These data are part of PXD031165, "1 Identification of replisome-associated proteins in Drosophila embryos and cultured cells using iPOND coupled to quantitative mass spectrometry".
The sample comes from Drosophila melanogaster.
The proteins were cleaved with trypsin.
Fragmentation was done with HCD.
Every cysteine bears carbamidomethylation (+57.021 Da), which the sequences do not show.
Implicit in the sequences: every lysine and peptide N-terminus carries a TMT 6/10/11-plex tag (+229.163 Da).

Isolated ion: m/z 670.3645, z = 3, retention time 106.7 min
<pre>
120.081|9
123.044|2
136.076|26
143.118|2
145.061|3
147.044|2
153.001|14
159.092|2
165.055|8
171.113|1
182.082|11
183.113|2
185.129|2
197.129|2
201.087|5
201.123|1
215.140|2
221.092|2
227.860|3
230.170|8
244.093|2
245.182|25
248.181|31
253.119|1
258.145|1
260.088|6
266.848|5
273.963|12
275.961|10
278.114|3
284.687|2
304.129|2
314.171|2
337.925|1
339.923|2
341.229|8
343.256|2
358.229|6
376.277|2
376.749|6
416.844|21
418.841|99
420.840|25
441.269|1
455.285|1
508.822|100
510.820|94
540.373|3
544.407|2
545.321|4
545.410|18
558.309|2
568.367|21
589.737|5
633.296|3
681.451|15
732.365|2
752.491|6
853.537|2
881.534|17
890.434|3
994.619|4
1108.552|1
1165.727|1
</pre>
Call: GAPILAEILGYGLSGDAY (99%)
Formula: C90[13C]4H146N19[15N]O28
Monoisotopic mass: 2008.0720 Da
Mass error: -0.2 ppm
Intensity explained: 18%
Cleavages seen: 9 of 17
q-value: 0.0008
Neutral mass: 2008.072 Da
Cleavage: one end was not made by the enzyme
Order taken from the database: G1-A2, L9-D16
Matched peaks:
136.076  immonium Y
182.082  y1+
230.170  cleaved tag
253.119  y2+
358.229  b2+
455.285  b3+
540.373  a4+
568.367  b4+
681.451  b5+
752.491  b6+
853.537  a7+
881.534  b7+
994.619  b8+